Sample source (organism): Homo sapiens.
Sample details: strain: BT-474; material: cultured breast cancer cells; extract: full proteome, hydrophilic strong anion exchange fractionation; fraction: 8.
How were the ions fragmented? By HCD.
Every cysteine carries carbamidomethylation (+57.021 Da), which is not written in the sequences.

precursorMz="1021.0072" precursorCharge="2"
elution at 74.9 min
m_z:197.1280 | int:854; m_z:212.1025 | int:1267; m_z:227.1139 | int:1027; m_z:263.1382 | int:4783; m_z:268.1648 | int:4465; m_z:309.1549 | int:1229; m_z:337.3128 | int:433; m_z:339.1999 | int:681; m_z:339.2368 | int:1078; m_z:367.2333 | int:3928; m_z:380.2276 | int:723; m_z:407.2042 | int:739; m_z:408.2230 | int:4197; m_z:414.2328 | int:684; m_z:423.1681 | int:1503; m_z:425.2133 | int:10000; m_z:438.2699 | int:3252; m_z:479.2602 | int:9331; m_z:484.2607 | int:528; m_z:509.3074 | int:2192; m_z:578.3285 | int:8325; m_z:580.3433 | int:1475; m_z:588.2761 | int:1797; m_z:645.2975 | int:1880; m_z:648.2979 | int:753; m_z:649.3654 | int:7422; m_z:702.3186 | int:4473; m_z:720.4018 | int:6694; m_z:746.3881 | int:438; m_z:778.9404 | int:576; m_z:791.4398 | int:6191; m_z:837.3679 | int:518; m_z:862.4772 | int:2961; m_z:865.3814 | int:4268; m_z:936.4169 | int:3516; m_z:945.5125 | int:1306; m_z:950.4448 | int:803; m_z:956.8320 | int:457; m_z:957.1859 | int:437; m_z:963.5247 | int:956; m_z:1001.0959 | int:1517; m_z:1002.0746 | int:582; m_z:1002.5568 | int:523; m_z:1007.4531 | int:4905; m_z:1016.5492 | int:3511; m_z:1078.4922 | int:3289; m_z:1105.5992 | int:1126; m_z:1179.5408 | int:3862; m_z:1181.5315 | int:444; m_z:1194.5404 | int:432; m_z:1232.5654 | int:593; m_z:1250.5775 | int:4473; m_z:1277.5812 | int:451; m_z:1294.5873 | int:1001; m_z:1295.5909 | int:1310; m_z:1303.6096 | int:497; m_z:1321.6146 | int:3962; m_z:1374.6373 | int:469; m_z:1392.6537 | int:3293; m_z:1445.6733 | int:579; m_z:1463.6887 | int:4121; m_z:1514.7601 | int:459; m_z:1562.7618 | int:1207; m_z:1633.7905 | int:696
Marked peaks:
425.2133: y4
479.2602: b5
578.3285: b6
649.3654: b7
720.4018: b8
791.4398: b9
1007.4531: y10
702.3186: y7
1250.5775: y13
268.1648: internal APV
865.3814: y8
408.2230: b4
1463.6887: y16
1321.6146: y14
367.2333: internal PVAV
1179.5408: y12
936.4169: y9
1016.5492: b12-H2O
1392.6537: y15
1078.4922: y11
438.2699: internal PVAVA
862.4772: b10
509.3074: internal PVAVAA
645.2975: y6
588.2761: y5
945.5125: b11-H2O
212.1025: b2
309.1549: b3
1562.7618: y17
1105.5992: b13
227.1139: y2
963.5247: b11
197.1280: internal PV
407.2042: y4-H2O
380.2276: a4
1633.7905: y18
339.1999: internal APVA
1232.5654: y13-H2O
1445.6733: y16-H2O
1303.6096: y14-H2O
1374.6373: y15-H2O
Likeliest peptide: [Carbamyl]-PAPVAVAAAATAAAYGGYPTAH
Confidence: almost certain, 99%
Chemical formula: C92H137N25O28 | Precursor error: -3.3 ppm | Matched intensity: 86% | From protein: Zinc finger RNA-binding protein (ZFR, Q96KR1) | Location: 92-113 | Protein's organism: Homo sapiens | Residues whose order the peaks leave open: P1-A2, P19-T20, A21-H22